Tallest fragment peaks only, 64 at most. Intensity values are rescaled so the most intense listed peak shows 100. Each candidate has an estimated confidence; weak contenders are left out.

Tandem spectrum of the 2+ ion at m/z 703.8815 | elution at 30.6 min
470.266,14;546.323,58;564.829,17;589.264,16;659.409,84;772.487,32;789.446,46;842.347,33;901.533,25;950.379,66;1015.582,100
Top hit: YDLNT[Formyl]IISSKPK
Match probability: 0.90
Modified residues: formylation on T5; Formula: C63H103N15O21; Mass error: +2.2 ppm; Bonds covered: 6 of 11; Residues whose order the peaks leave open: Y1-D2, S8-K12
Fragment assignments:
1015.582,y9
659.409,y6
546.323,y5
772.487,y7
901.533,y8
564.829,y10²⁺

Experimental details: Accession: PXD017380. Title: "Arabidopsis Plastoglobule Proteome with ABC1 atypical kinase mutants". The sample was taken from Arabidopsis thaliana. The sample: strain: Col-0; time: 2.5 weeks growth; medium: soil, 16 hour photoperiod. Protease used: trypsin. Instrument used: Q Exactive.